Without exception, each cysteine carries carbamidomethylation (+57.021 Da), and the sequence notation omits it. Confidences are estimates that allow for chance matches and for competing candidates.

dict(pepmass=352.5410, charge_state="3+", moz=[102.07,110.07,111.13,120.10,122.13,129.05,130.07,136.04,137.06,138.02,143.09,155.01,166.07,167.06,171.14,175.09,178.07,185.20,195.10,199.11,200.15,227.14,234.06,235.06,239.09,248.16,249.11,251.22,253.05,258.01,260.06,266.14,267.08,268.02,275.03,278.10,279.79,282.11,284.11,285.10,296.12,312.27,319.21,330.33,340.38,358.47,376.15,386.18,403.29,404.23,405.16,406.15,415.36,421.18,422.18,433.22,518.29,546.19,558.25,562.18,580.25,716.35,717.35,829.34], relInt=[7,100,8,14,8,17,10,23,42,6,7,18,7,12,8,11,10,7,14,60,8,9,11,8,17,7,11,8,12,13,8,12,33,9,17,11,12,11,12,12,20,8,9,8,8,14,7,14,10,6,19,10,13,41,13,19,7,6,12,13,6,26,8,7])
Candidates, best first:
  IILGTHHEK(+8)	99%
Modified residues: a heavy SILAC label on K9
Chemical formula: C41[13C]6H78N12[15N]2O13
Calculated mass: 1054.6015 Da
Mass error: -0.3 ppm
Share of listed intensity explained: 47%
Protein: Huntingtin-interacting protein 1-related protein (HIP1R, O75146)
Taxon: Homo sapiens
Interpreted peaks: 110.07 [H immonium] | 137.06 [y1-H2O] | 155.01 [y1] | 199.11 [a2 or b4^2+] | 227.14 [b2] | 266.14 [y2-H2O] | 267.08 [y2-NH3] | 279.79 [y4^2+] | 284.11 [y2] | 312.27 [a3] | 330.33 [y5^2+] | 340.38 [b3] | 415.36 [y7^2+] | 421.18 [y3] | 422.18 [y3 isotope] | 558.25 [y4] | 716.35 [y6] | 717.35 [y6 isotope] | 829.34 [y7]

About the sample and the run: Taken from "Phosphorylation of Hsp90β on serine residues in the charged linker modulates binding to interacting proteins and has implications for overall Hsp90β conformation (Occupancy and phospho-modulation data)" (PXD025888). The sample material stems from Homo sapiens. Data acquired on Orbitrap Fusion. The fragment scans are low resolution (about ±0.5 m/z).